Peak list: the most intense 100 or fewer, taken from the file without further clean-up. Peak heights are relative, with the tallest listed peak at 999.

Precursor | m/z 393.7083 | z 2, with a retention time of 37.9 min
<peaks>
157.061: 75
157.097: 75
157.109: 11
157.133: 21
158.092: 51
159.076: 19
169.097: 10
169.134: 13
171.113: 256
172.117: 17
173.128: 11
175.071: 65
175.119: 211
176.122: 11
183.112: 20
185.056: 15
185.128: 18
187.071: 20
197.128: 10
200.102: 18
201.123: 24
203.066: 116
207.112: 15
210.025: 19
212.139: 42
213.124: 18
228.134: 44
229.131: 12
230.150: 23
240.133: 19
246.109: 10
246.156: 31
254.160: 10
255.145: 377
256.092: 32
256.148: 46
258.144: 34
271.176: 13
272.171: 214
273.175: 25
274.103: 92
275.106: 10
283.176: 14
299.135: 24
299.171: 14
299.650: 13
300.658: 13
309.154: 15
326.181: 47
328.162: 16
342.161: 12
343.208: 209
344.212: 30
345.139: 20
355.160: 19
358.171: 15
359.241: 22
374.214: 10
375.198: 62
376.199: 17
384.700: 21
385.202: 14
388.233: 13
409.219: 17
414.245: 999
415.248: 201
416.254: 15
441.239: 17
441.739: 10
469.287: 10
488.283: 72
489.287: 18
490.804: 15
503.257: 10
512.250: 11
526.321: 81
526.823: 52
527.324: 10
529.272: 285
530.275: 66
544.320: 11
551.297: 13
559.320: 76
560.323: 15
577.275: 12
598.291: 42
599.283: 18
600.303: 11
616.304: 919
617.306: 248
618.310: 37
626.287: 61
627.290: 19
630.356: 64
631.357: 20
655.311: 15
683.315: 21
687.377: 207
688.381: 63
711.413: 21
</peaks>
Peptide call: GLSDAAPR, confident
Calculated monoisotopic mass: 785.4032 Da; Precursor error: -1.4 ppm; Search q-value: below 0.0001; Protein: PAN domain protein (SPO0133, Q5LWT4); Location: 509-516; Organism: Ruegeria pomeroyi; Precursor neutral mass: 785.402 Da
Peak assignments: 414.245 is y4, 616.304 is y6, 255.145 is y2-NH3, 529.272 is y5, 171.113 is b2, 617.306 is y6 isotope, 272.171 is y2, 175.119 is y1, 343.208 is y3, 415.248 is y4 isotope, 203.066 is int. SD, 274.103 is int. SDA, 530.275 is y5 isotope, 175.071 is int. SD-CO, 158.092 is y1-NH3, 326.181 is y3-NH3, 256.148 is y2-NH3 isotope, 598.291 is y6-H2O, 618.310 is y6 2nd isotope, 258.144 is b3, 256.092 is int. SDA-H2O, 344.212 is y3 isotope, 273.175 is y2 isotope, 201.123 is int. LS, 230.150 is a3, 384.700 is parent-H2O^2+, 183.112 is int. LS-H2O, 187.071 is int. DA, 345.139 is int. SDAA, 240.133 is b3-H2O, 159.076 is int. DA-CO, 355.160 is b4-H2O, 599.283 is y6-NH3, 172.117 is b2 isotope, 416.254 is y4 2nd isotope, 185.056 is int. SD-H2O, 385.202 is parent-H2O^2+ isotope, 299.650 is y6-H2O^2+, 176.122 is y1 isotope, 173.128 is int. LS-CO, 512.250 is y5-NH3, 157.109 is y1-H2O, 275.106 is int. SDA isotope, 169.097 is int. AP, 254.160 is y2-H2O
Likely also present: VGAAIAER/2 at m/z 393.73, with 157.097 is b2, 228.134 is b3, 299.171 is b4, 375.198 is y3, 488.283 is y4, 559.320 is y5, 630.356 is y6, 687.377 is y7

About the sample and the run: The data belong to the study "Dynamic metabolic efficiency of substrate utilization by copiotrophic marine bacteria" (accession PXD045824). Species listed for the study: Alteromonas macleodii and Ruegeria pomeroyi DSS-3. Protease: trypsin. Tandem mass spectra were obtained on Orbitrap Fusion.